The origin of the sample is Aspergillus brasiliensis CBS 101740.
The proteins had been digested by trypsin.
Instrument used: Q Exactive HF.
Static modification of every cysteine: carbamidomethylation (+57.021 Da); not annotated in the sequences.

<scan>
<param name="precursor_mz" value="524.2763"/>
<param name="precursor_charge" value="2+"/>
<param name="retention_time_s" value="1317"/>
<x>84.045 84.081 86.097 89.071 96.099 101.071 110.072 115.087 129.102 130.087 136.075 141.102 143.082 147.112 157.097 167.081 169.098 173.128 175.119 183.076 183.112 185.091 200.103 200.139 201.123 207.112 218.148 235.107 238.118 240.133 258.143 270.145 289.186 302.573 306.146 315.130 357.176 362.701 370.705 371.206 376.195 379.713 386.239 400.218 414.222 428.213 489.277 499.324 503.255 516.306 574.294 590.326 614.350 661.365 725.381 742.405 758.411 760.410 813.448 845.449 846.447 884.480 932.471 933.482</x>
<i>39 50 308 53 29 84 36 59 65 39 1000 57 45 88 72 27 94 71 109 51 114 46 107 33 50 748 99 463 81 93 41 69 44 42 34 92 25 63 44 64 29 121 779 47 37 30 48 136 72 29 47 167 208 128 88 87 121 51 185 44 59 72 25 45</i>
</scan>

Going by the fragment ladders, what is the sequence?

Since the precursor at m/z 524.2763 has charge 2+, its neutral mass is 1046.538 Da.

The y-ion series, read from the C-terminus, with a start of 19.018 (water plus a proton):
y1 147.112: +128.094 = K
y2 218.148: +71.036 = A
y3 289.186: +71.038 = A
y4 386.239: +97.053 = P
y5 499.324: +113.085 = L/I
y6 614.350: +115.026 = D
y7 742.405: +128.055 = Q
y8 813.448: +71.043 = A
y9 884.480: +71.032 = A
Delta mass, final y ion to intact peptide (MH+): 163.07 = Y

b ladder, starting at 1.007 for a proton, read from the N-terminus:
b2 235.107: +234.100 = possibly A + Y, or F + S, or H + P (order not shown)
b3 306.146: +71.039 = A

Peptide: YAAQDIPAAK | calculated mass: 1046.540 Da. The mass differences alone cannot distinguish L from I.

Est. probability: 99%
Explained peaks: immonium Q-NH3 (84.045), immonium K-NH3 (84.081), immonium L/I (86.097), immonium Q (101.071), AA-CO internal (115.087), y1-H2O (129.102), y1-NH3 (130.087), immonium Y (136.075), PA-CO internal (141.102), AA internal (143.082), y1 (147.112), PA internal (169.098), AQ internal (200.103), y2-H2O (200.139), y2-NH3 (201.123), a2 (207.112), y2 (218.148), b2 (235.107), PAA internal (240.133), y3 (289.186), b3 (306.146), AQD internal (315.130), QDI internal (357.176), y7-H2O++ (362.701), y4 (386.239), AQDI internal (428.213), y5 (499.324), y6 (614.350), y7-NH3 (725.381), y7 (742.405), y8 (813.448), y9 (884.480)
Probably co-isolated: LSSPATLNSR, 2+, precursor 523.29. Ions: y1 (175.119), y3 (376.195), y4 (489.277), y5 (590.326), y6 (661.365), y7 (758.411), y8 (845.449), y9 (932.471)